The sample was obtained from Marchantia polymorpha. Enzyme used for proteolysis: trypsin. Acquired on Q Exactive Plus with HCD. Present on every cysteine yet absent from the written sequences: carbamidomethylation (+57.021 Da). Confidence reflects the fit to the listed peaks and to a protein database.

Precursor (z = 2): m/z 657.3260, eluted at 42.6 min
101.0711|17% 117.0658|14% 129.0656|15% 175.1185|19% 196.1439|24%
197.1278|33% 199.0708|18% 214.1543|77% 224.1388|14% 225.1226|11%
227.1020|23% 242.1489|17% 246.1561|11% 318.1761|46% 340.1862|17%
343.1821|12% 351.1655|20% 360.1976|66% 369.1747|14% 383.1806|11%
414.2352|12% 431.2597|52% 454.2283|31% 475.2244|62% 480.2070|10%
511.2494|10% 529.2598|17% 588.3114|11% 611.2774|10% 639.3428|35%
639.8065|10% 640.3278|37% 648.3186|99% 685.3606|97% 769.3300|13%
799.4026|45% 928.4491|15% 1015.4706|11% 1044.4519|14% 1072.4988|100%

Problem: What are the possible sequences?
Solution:
#1 QIGSENPLN(+0.98)NAR | 98%

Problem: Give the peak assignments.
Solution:
y1	175.1185
y2	246.1561
y3	360.1976
y4	475.2244
y5	588.3114
y6	685.3606
y6++	343.1821
y7	799.4026
y8	928.4491
y9	1015.4706
y10	1072.4988
b2	242.1489
b2-H2O	224.1388
b2-NH3	225.1226
b4-NH3	369.1747
b6-H2O	611.2774
a1	101.0711
a2	214.1543
precursor-H2O++	648.3186
ENPL internal	454.2283
PLN(+0.98)NA internal	511.2494

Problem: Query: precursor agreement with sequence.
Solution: Taking 657.3258 as the calculated m/z, the error equals +0.2 ppm.

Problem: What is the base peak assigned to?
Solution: Identity of m/z 1072.4988: y10 - the last 10 residues (GSENPLNNAR), charge 1+.

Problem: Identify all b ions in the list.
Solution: b2.